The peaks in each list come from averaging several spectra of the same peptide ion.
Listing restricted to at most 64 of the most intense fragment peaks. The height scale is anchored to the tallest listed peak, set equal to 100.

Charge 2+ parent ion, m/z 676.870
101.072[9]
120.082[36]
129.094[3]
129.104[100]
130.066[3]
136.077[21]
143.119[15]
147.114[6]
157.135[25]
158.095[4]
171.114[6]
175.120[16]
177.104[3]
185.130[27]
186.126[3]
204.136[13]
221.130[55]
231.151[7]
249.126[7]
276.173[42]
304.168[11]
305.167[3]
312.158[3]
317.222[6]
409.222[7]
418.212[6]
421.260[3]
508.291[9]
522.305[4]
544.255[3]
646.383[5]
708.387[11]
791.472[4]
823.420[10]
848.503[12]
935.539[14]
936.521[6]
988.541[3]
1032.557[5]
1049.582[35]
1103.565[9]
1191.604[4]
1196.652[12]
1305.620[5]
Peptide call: (cam)-VFNSGLGISVFR [99%]
PTMs: carbamidomethylation on the N-terminus
Molecular formula: C62H97N17O17
Bond coverage: 7 of 11
Species: Escherichia coli
Labelled peaks:
175.120,y1
421.260,y3
508.291,y4
848.503,y8
935.539,y9
1049.582,y10
1196.652,y11
304.168,b2
418.212,b3
158.095,y1-NH3
305.167,y2-NH3
1032.557,y10-NH3
544.255,b5-H2O
129.104,a1
276.173,a2
143.119,internal GL-CO
171.114,internal GL
120.082,immonium F

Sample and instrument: Sample origin: Escherichia coli. Frag. method: HCD.